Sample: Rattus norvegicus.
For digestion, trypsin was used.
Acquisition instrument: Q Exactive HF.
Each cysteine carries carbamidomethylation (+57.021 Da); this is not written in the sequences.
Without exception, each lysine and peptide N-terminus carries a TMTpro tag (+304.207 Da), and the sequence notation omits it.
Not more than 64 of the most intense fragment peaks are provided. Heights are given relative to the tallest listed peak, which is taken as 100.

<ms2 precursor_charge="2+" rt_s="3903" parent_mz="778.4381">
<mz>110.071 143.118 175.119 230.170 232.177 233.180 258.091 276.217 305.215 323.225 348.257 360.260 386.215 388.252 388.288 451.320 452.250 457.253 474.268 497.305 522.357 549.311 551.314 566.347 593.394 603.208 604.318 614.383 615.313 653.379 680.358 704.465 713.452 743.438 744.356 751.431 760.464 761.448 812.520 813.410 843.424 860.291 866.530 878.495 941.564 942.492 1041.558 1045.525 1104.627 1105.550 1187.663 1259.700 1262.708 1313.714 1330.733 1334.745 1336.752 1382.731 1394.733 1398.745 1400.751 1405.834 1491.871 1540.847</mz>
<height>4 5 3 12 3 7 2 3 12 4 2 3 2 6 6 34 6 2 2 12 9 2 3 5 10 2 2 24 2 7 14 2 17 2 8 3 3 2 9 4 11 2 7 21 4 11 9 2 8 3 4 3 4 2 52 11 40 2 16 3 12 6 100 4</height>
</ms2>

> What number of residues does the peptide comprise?
Number of residues: 7.

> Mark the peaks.
y1 451.320; y2 614.383; y3 713.452; y4 812.520; y5 941.564; y6 1104.627; b1 452.250; b2 615.313; b3 744.356; b4 843.424; b5 942.492; b6 1105.550; b2-CH4SO 551.314; b3-CH4SO 680.358; b5-CH4SO 878.495; b6-CH4SO 1041.558; intact tag 305.215

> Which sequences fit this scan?
M(ox)YEVVYK
How sure: almost certain

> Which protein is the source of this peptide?
Prenylcysteine oxidase 1 (Pcyox1, Q99ML5), residues 291 to 297.